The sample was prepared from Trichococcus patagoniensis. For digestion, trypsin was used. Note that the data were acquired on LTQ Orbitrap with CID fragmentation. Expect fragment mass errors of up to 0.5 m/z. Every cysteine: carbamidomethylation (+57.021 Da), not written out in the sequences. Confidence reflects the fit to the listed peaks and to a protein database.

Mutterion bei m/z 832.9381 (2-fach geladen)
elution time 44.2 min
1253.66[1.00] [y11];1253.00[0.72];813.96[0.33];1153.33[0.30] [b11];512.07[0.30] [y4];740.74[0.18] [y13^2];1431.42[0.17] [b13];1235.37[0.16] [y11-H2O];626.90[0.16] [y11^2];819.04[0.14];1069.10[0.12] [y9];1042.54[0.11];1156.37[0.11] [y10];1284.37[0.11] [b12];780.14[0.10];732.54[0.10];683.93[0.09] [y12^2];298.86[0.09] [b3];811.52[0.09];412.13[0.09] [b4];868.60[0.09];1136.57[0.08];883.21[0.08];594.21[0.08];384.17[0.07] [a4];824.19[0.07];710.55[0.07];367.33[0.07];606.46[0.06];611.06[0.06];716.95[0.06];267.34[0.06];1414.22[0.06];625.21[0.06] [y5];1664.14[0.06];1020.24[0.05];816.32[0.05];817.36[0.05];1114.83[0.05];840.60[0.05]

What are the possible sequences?
ALNLPSDESLIMFSK
Est. probability: 0.99
Alternative assignments: none

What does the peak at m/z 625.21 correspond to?
m/z: 625.21 | Ion: y5 | Description: the last 5 residues (IMFSK), charge 1+

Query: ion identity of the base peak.
The peak at m/z 1253.66 is the ion y11, which here means the last 11 residues (PSDESLIMFSK), charge 1+.

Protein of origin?
Probable GTP-binding protein EngB (engB, A0A2T5ILL3), residues 162 to 176.